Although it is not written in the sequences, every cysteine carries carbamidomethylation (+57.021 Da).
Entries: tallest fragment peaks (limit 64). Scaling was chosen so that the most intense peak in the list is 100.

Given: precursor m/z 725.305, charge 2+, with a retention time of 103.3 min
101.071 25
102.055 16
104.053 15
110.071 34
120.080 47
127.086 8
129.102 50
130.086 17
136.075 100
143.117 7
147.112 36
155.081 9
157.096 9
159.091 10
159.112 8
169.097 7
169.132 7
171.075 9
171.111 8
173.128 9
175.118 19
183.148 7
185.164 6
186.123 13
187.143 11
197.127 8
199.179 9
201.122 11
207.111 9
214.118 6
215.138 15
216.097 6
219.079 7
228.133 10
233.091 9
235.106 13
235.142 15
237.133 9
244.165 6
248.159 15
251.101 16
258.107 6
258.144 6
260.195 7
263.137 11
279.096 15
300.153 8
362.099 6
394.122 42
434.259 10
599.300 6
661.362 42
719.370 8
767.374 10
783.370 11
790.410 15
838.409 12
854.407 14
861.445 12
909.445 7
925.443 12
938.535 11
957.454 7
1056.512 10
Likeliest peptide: YDDMAAAM(ox)MSVTK
Certainty: low, 55%
Runners-up: YDDMAAAMM(ox)SVTK - low, 40%
Protein: Tyrosine 3-monooxygenase/tryptophan 5-monooxygenase activation protein, beta polypeptide like (LOC115567184, A0A671V5M6)
Protein positions: 22-34
Species: Sparus aurata
Neutral mass: 1448.595 Da
Labelled peaks, taking the likeliest candidate:
- M immonium, 104.053
- y1-H2O, 129.102
- y1-NH3, 130.086
- Y immonium, 136.075
- y1, 147.112
- int. AAA, 214.118
- y2, 248.159
- a2, 251.101
- b2, 279.096
- int. DDM, 362.099
- b3, 394.122
- y4, 434.259
- y7-CH4SO, 719.370
- y7, 783.370
- y8-CH4SO, 790.410
- y8, 854.407
- y9-CH4SO, 861.445
- y9, 925.443

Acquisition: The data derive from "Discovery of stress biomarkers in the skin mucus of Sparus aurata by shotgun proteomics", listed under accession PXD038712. The sample was sourced from Sparus aurata. Experimental condition: material: skin mucus; treatment: hypoxia. The digestion used trypsin. Acquisition was done on Q Exactive.